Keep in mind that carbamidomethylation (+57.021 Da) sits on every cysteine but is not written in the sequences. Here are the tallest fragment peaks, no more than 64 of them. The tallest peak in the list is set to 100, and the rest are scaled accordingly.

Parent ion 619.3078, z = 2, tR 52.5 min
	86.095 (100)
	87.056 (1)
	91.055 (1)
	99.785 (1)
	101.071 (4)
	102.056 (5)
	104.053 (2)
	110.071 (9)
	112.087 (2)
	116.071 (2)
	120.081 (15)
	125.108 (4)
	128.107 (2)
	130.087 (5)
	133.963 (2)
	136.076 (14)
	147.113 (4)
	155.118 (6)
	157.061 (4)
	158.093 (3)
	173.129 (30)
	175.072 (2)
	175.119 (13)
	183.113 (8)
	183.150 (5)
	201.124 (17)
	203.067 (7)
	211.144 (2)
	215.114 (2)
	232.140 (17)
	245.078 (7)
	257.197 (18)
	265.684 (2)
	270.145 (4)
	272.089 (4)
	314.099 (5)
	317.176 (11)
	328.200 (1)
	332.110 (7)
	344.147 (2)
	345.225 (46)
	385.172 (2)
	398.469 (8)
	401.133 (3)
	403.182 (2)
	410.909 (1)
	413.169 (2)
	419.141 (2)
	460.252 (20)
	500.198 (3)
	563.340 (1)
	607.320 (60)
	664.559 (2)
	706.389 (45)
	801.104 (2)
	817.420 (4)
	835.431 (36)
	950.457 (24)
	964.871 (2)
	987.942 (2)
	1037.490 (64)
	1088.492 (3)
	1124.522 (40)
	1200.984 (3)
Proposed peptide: LSSDEVFDIGR
Certainty: 0.99
Other contenders: none
Modifications: none; Formula: C53H84N14O20; Theoretical neutral mass: 1236.5986 Da; Explained intensity: 82%; Backbone bonds with an ion: 10 of 10; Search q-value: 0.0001; Source protein: Titin (A0A5K4F423); Position in protein: 6766-6776; Organism: Schistosoma mansoni
Peak identities: 86.10 imm(L/I), 102.06 imm(E), 112.09 imm(R-NH3), 120.08 imm(F), 157.06 int. SS-H2O, 158.09 y1-NH3+, 173.13 a2+, 175.07 int. SS, 175.12 y1+, 183.11 b2-H2O+, 201.12 b2+, 203.07 int. SD, 215.11 y2-NH3+, 232.14 y2+, 245.08 int. DE, 270.15 b3-H2O+, 314.10 int. SDE-H2O, 328.20 y3-NH3+, 332.11 int. SDE, 344.15 int. DEV, 345.23 y3+, 385.17 b4-H2O+, 403.18 b4+, 419.14 int. SSDE, 460.25 y4+, 607.32 y5+, 706.39 y6+, 817.42 y7-H2O+, 835.43 y7+, 950.46 y8+, 1037.49 y9+, 1124.52 y10+

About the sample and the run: Organism: Schistosoma mansoni. The sample: material: esophageal fragment; time: adult, 45 days after mouse infection. Digestion of the proteins employed trypsin.